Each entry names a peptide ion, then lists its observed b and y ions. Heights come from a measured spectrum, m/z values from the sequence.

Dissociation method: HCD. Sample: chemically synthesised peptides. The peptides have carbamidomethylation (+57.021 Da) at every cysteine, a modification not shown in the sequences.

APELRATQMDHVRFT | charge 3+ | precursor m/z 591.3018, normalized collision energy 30
120.066;9 <y1>
169.097;28 <b2>
267.134;3 <y2>
284.166;3 <b5²⁺>
298.140;13 <b3>
319.685;2 <b6²⁺>
330.185;72 <y5²⁺>
370.208;4 <b7²⁺>
387.698;18 <y6²⁺>
411.224;3 <b4>
423.235;26 <y3>
434.238;15 <b8²⁺>
453.219;14 <y7²⁺>
499.758;5 <b9²⁺>
517.248;4 <y8²⁺>
522.303;45 <y4>
557.271;16 <b10²⁺>
603.290;9 <y10²⁺>
625.801;21 <b11²⁺>
638.362;3 <b6>
659.362;65 <y5>
675.335;6 <b12²⁺>
681.341;11 <y11²⁺>
737.883;42 <y12²⁺>
739.410;11 <b7>
753.386;6 <b13²⁺>
774.389;42 <y6>
802.404;100 <y13²⁺>
850.930;61 <y14²⁺>
867.468;20 <b8>
905.430;24 <y7>
998.509;4 <b9>
1033.488;4 <y8>
1113.536;23 <b10>

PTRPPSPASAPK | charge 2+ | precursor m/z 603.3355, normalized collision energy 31
147.113;7 <y1>
244.166;100 <y2>
315.203;10 <y3>
355.209;21 <b3>
402.235;4 <y4>
402.722;6 <b8²⁺>
426.235;2 <y9²⁺>
446.238;14 <b9²⁺>
481.756;10 <b10²⁺>
504.285;3 <y10²⁺>
530.283;3 <b11²⁺>
554.809;4 <y11²⁺>
570.325;5 <y6>
636.346;7 <b6>
733.399;3 <b7>
804.436;8 <b8>
851.462;22 <y9>
891.468;7 <b9>
962.505;70 <b10>

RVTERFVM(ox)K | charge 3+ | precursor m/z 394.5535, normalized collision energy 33
147.113;20 <y1>
256.177;11 <b2>
294.148;6 <y2>
321.688;100 <b5²⁺>
348.697;1 <y5²⁺>
357.224;10 <b3>
393.217;3 <y3>
395.222;80 <b6²⁺>
444.756;87 <b7²⁺>
486.267;72 <b4>
513.276;1 <y8²⁺>
518.274;11 <b8²⁺>
540.285;2 <y4>
642.368;1 <b5>
789.437;1 <b6>
888.505;2 <b7>
926.476;1 <y7>

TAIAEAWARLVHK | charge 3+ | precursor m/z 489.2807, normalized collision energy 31
147.113;21 <y1>
173.092;47 <b2>
284.172;15 <y2>
286.176;7 <b3>
357.213;3 <b4>
383.240;2 <y3>
455.275;4 <y7²⁺>
490.793;15 <y8²⁺>
555.314;27 <y9²⁺>
590.833;100 <y10²⁺>
591.835;10 <b11²⁺>
647.375;89 <y11²⁺>
682.893;17 <y12²⁺>
723.462;5 <y6>
909.542;5 <y7>
980.579;4 <y8>
1109.621;3 <y9>
1180.659;2 <y10>

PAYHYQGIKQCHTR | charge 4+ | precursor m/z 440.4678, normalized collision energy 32
169.097;66 <b2>
175.119;74 <y1>
207.116;33 <y3²⁺>
235.113;22 <b4²⁺>
276.167;40 <y2>
409.185;33 <b7²⁺>
413.226;44 <y3>
415.208;33 <y6²⁺>
469.219;55 <b4>
476.570;84 <y11³⁺>
500.261;82 <y8²⁺>
530.925;32 <y12³⁺>
554.604;100 <y13³⁺>
564.291;32 <y9²⁺>
573.256;63 <y4>
645.822;73 <y10²⁺>
701.315;47 <y5>
714.352;44 <y11²⁺>
829.410;33 <y6>

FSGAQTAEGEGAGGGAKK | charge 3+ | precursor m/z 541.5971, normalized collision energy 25
147.113;2 <y1>
235.108;22 <b2>
259.158;1 <y6²⁺>
292.129;2 <b3>
294.677;1 <y7²⁺>
323.188;4 <y8²⁺>
363.166;3 <b4>
387.709;1 <y9²⁺>
416.220;4 <y10²⁺>
460.288;1 <y5>
480.741;2 <y11²⁺>
491.225;2 <b5>
516.259;5 <y12²⁺>
517.309;6 <y6>
566.783;12 <y13²⁺>
588.346;1 <y7>
592.273;2 <b6>
630.813;14 <y14²⁺>
663.310;1 <b7>
666.331;10 <y15²⁺>
694.842;100 <y16²⁺>
738.358;61 <y17²⁺>
792.352;1 <b8>
831.432;5 <y10>
960.474;3 <y11>
1031.512;1 <y12>
1035.438;1 <b11>
1132.559;1 <y13>

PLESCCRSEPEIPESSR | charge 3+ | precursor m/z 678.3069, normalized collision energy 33
175.119;4 <y1>
211.144;20 <b2>
262.151;1 <y2>
288.143;10 <y5²⁺>
340.187;10 <b3>
344.685;1 <y6²⁺>
349.183;10 <y3>
427.219;2 <b4>
452.194;1 <b7²⁺>
457.733;3 <y8²⁺>
478.226;3 <y4>
560.232;8 <b9²⁺>
575.278;40 <y5>
608.758;2 <b10²⁺>
643.820;2 <y11²⁺>
673.279;11 <b11²⁺>
688.362;12 <y6>
723.836;3 <y12²⁺>
729.821;1 <b12²⁺>
803.851;8 <y13²⁺>
817.405;3 <y7>
847.367;47 <y14²⁺>
903.381;14 <b7>
911.888;100 <y15²⁺>
914.458;21 <y8>
968.430;57 <y16²⁺>
1043.500;1 <y9>
1119.456;8 <b9>
1130.532;2 <y10>
1345.551;4 <b11>
1458.635;1 <b12>